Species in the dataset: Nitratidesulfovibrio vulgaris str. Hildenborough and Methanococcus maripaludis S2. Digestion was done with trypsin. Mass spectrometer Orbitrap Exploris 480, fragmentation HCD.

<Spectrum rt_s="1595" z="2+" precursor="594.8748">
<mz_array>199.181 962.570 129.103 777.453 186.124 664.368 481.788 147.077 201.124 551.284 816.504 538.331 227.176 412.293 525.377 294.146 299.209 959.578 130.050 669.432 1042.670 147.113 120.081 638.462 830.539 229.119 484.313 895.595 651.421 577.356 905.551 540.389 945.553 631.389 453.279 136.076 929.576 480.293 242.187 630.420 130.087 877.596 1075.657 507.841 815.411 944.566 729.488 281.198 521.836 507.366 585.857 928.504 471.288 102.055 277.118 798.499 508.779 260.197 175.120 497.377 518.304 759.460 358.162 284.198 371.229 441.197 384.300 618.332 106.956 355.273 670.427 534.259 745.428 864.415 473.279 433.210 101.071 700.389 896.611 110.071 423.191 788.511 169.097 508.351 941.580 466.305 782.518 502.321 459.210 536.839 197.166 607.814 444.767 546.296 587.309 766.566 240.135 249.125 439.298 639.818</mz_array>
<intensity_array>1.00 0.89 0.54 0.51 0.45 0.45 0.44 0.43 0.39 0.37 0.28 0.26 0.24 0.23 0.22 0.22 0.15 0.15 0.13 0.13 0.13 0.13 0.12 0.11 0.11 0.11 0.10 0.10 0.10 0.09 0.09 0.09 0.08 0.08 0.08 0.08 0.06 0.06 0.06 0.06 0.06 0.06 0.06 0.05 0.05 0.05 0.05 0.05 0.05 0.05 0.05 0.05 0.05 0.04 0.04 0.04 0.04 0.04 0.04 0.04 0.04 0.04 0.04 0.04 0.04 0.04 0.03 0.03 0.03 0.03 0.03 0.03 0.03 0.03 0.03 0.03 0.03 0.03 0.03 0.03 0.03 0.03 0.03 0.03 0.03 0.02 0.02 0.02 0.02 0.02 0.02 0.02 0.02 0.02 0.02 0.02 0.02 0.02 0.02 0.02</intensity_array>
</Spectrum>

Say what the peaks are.
ion	m/z
y1 +Q	147.077
y2 +F	294.146
y3 +E	423.191
y4 +K	551.284
y5 +I	664.368
y6 +I	777.453
y7 +K	905.551
y7^2	453.279
y8 +G	962.570
y8^2	481.788
y9 +I	1075.657
y9^2	538.331
b2 +LI	227.176
b3 +G	284.198
b4 +K	412.293
b5 +I	525.377
b6 +I	638.462
b8 +KE	895.595
b9 +F	1042.670
b9^2	521.836
y1-NH3	130.050
y2-NH3	277.118
y4-NH3	534.259
y7-NH3^2	444.767
y8-H2O	944.566
y8-NH3^2	473.279
b5-H2O	507.366
b5-NH3	508.351
b8-H2O	877.596
b8-H2O^2	439.298
a2	199.181
a4	384.300
internal-GK	186.124
internal-KI	242.187
internal-IGK	299.209
internal-KII	355.273
internal-IKE	371.229
internal-IIKE	484.313
Q immonium	101.071
E immonium	102.055
F immonium	120.081

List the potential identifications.
LIGKIIKEFQ [99%]

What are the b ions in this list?
b2, b3, b4, b5, b6, b8 and b9.

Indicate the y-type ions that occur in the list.
y1, y2, y3, y4, y5, y6, y7, y8 and y9.

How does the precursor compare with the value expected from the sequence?
Since the calculated m/z is 594.8712, the error works out to +6.1 ppm.